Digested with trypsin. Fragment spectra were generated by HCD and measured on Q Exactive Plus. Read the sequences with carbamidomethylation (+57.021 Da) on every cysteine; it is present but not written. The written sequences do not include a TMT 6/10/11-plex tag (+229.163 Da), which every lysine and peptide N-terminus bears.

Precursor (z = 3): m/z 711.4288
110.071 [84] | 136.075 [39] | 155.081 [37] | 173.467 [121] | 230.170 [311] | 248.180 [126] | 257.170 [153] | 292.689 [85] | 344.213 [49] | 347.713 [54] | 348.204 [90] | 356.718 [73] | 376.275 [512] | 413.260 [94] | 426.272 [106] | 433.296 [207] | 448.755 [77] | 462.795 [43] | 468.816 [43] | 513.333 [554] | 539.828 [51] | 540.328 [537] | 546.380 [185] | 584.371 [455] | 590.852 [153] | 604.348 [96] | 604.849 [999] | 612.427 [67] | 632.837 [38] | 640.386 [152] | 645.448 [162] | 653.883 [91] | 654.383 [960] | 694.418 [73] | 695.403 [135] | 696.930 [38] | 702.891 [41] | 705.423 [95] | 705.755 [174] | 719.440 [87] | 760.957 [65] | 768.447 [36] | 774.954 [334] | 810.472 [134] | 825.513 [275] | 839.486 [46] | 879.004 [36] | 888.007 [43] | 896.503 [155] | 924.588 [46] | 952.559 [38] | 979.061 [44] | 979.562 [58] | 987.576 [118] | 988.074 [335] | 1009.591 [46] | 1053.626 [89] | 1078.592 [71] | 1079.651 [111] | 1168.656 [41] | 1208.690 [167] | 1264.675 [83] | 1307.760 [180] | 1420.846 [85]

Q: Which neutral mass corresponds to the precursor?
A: 2131.265 Da; that is (m/z − 1.00728) times 3.

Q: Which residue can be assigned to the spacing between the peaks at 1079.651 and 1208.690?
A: The gap equals 129.039 and corresponds to glutamate (E), which has a residue mass of 129.043.

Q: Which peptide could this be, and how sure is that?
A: KYTIDEVIQAHK
Confidence: 0.99

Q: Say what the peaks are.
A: 110.071: imm H | 136.075: imm Y | 230.170: intact tag | 257.170: y2^2 | 292.689: y3^2 | 348.204: y4-17^2 | 356.718: y4^2 | 376.275: y1 | 413.260: y5^2 | 426.272: b3^2 | 462.795: y6^2 | 513.333: y2 | 540.328: b5^2 | 584.371: y3 | 604.849: b6^2 | 654.383: b7^2 | 694.418: y4-18 | 695.403: y4-17 | 705.423: parent-18^3 | 705.755: parent-17^3 | 774.954: b9^2 | 810.472: b10^2 | 825.513: y5 | 879.004: b11^2 | 924.588: y6 | 1053.626: y7 | 1079.651: b5 | 1168.656: y8 | 1208.690: b6 | 1307.760: b7 | 1420.846: b8

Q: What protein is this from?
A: Branched-chain-amino-acid aminotransferase (CTHT_0062930, G0SE93, Chaetomium thermophilum), residues 335 to 346.

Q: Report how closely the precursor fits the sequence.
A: The error is +1.7 ppm, given a calculated m/z of 711.4276.